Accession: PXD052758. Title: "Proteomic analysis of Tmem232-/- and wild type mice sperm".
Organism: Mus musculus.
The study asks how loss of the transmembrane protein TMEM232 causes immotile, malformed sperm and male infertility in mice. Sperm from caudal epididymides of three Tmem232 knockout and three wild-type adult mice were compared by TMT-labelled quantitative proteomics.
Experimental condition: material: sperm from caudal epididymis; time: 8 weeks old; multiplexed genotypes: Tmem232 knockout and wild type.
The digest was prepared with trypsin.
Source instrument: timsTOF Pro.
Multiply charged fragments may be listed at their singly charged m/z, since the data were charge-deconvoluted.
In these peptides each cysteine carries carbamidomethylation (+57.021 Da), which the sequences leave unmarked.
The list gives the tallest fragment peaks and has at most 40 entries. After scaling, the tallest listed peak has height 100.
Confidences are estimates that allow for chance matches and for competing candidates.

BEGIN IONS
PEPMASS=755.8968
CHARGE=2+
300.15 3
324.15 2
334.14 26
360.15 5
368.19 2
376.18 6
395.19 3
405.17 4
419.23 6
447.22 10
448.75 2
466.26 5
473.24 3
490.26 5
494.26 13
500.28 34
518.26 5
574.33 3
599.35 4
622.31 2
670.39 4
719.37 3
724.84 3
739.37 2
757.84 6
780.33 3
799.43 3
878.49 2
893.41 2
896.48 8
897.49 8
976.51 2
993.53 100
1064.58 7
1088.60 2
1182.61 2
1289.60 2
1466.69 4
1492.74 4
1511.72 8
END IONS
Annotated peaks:
300.15	int DLA
324.15	int PPE
334.14	b3
419.23	a4
447.22	b4
448.75	y8 2+
490.26	a5
500.28	y4
518.26	b5
599.35	y5
622.31	int PEAVPQ
670.39	y6
799.43	y7
878.49	y8-H2O
896.48	y8
976.51	y9-NH3
993.53	y9
1064.58	y10
Best match: AFDLAPPEAVPQQK (confidence 99%)
Elemental formula: C69H107N17O21; Calculated monoisotopic mass: 1509.7827 Da; Precursor mass error: -2.4 ppm; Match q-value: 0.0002; Source protein: Phosphopentomutase (Pgm2, Q7TSV4); Position in protein: 277-290; Protein's organism: Mus musculus; Measured neutral mass: 1509.779 Da; Order taken from the database: A1-D3, P11-K14